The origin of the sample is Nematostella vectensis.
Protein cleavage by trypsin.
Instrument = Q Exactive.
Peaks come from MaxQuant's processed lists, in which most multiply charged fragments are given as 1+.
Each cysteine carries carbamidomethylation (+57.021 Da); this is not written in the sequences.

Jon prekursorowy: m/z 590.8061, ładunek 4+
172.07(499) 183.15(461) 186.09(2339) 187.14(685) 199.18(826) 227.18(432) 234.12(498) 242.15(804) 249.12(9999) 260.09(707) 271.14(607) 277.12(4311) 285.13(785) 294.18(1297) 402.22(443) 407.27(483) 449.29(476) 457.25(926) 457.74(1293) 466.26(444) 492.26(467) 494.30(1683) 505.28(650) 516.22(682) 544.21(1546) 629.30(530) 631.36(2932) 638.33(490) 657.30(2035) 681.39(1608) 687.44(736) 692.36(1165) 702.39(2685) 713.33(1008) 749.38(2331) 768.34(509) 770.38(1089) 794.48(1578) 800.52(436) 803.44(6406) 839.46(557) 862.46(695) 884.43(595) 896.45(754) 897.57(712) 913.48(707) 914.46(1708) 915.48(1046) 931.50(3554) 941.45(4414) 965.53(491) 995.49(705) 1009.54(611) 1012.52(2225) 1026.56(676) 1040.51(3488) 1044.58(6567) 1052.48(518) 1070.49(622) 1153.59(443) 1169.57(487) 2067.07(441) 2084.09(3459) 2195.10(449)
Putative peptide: FESGDFHLINGVLQTAHSLFK, near certain, 99%
Modifications: none
Formula: C109H162N28O31
Monoisotopic mass: 2359.1961 Da
Precursor error: -0.3 ppm
Bond coverage: 9 of 20
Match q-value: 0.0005
Protein: Exportin-2 (NEMVEDRAFT_v1g185581, A7S4K7)
Residues: 96-116
Precursor neutral mass: 2359.195 Da
Peaks accounted for:
mz,ion
172.07,int. NG
199.18,int. LI-CO
227.18,int. LI
242.15,int. LQ
249.12,a2
260.09,int. SGD
271.14,int. NGV
277.12,b2
285.13,int. FH
294.18,y2
402.22,y7²⁺
407.27,y3
457.25,y8-H2O²⁺
457.74,y8-NH3²⁺
466.26,y8²⁺
494.30,y4
631.36,y5
702.39,y6
770.38,b14-H2O²⁺
803.44,y7
913.48,y8-H2O
931.50,y8
1026.56,y9-H2O
1044.58,y9
2084.09,y19